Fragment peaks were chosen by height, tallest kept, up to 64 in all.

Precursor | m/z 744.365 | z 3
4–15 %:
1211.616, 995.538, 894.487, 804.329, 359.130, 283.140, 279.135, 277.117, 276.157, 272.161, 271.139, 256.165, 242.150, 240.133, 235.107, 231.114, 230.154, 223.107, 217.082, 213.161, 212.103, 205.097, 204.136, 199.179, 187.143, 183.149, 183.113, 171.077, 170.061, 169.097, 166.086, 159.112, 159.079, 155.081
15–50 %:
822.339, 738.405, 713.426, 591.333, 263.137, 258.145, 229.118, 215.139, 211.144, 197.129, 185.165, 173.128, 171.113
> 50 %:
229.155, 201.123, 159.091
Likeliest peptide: WGDAGATYVVESTGVFTTIEK
Confidence: fairly high
Mods: none | Elemental formula: C101H151N23O34 | Monoisotopic mass: 2230.0794 Da | Protein: Glyceraldehyde-3-phosphate dehydrogenase (gapdh, Q5XJ10) | Species: Danio rerio | Order taken from the database: W1-D3, A4-Y8, E11-S12, G14-V15, T17-I19, E20-K21
What each peak is: [(159.091, "imm W"), (258.145, "y2-H2O"), (276.157, "y2"), (359.130, "b3"), (591.333, "y5"), (738.405, "y6"), (804.329, "b8-H2O"), (822.339, "b8"), (894.487, "y8"), (995.538, "y9"), (1211.616, "y11")]

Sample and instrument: Sample origin: Danio rerio. Recorded for this sample: material: whole larvae; time: 6 days post fertilization. Enzyme: trypsin. Mass spectrometer used: Q Exactive.